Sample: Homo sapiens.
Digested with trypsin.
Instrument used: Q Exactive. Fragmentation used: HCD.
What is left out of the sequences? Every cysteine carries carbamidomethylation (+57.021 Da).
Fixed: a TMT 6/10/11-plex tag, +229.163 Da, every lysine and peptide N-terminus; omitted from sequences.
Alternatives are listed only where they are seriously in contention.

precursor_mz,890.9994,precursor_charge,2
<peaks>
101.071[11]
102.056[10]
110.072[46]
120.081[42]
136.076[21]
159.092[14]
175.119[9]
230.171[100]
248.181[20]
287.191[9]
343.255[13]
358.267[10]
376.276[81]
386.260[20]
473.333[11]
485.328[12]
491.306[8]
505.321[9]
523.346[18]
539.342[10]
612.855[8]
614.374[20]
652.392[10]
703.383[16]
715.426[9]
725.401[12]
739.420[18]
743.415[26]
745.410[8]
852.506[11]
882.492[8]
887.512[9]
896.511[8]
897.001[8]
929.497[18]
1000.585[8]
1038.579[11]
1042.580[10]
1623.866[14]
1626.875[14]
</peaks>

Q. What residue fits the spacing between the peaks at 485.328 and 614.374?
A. Delta = 129.046; match: glutamate (E) (residue mass 129.043).

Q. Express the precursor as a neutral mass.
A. The neutral mass is 1779.984 Da, from (m/z − 1.00728) × 2.

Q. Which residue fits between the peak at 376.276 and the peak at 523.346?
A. Taking the difference yields 147.070, in agreement with phenylalanine (F), residue mass 147.068.

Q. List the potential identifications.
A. GVVEEWLSEFK
Confidence in the match: almost certain, 99%

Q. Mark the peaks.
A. 230.17 [tag ion]; 376.28 [y1]; 120.08 [immonium F]; 743.42 [b5]; 386.26 [b2]; 614.37 [b4]; 523.35 [y2]; 739.42 [y4]; 929.50 [b6]; 159.09 [immonium W]; 485.33 [b3]; 725.40 [b5-H2O]; 852.51 [y5]; 1038.58 [y6]; 358.27 [a2]; 102.06 [immonium E]; 1042.58 [b7]; 652.39 [y3]; 287.19 [b1]; 882.49 [p-NH3++]

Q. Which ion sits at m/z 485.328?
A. m/z 485.328 is identified as b3, representing the first 3 residues (GVV), charge 1+.

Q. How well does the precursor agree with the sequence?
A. Using the theoretical m/z of 890.9979, one obtains an error of +1.7 ppm.